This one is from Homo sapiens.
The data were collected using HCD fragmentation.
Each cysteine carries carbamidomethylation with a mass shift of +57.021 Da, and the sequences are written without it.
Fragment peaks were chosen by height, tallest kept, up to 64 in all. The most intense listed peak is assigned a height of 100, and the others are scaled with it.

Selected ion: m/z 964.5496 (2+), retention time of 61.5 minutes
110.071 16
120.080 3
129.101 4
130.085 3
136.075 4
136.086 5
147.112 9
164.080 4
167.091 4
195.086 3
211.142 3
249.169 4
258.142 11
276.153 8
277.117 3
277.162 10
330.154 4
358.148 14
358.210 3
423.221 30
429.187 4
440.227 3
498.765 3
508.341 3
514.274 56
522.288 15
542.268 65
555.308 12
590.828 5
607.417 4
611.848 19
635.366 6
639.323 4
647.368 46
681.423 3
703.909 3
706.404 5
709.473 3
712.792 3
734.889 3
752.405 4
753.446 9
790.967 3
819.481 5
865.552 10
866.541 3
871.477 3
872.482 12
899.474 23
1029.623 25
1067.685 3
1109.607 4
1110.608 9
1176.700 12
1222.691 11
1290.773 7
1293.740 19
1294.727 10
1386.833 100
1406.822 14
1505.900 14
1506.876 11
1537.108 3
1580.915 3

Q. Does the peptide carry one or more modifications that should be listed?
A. No modification to report.

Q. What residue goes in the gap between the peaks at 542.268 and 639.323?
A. The difference is 97.055, which corresponds to proline (P), residue mass 97.053.

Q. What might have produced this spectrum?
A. AIYGHPLFPLLALVFEK
Estimated probability: 0.99
Other candidates: none found

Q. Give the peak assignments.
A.
147.11 y1
276.15 y2
423.22 y3
522.29 y4
635.37 y5
706.40 y6
819.48 y7
1029.62 y9
1176.70 y10
1386.83 y12
1580.92 y14
790.97 y14^2
872.48 y15^2
542.27 b5
639.32 b6
752.41 b7
899.47 b8
498.77 b9^2
1109.61 b10
555.31 b10^2
1222.69 b11
611.85 b11^2
1293.74 b12
647.37 b12^2
1406.82 b13
703.91 b13^2
1505.90 b14
753.45 b14^2
129.10 y1-18
130.09 y1-17
258.14 y2-18
1506.88 y13-17
514.27 a5
871.48 a8
167.09 internal GH-28
195.09 internal GH
211.14 internal PL
277.12 internal FE
358.15 internal YGH
358.21 internal PLF
607.42 internal PLLALV
110.07 immonium H
120.08 immonium F
136.08 immonium Y

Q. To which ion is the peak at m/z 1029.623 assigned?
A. Identity of m/z 1029.623: y9 - the last 9 residues (PLLALVFEK), charge 1+.

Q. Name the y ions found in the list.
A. y1, y2, y3, y4, y5, y6, y7, y9, y10, y12, y14 and y15.

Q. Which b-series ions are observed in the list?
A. b5, b6, b7, b8, b9, b10, b11, b12, b13 and b14.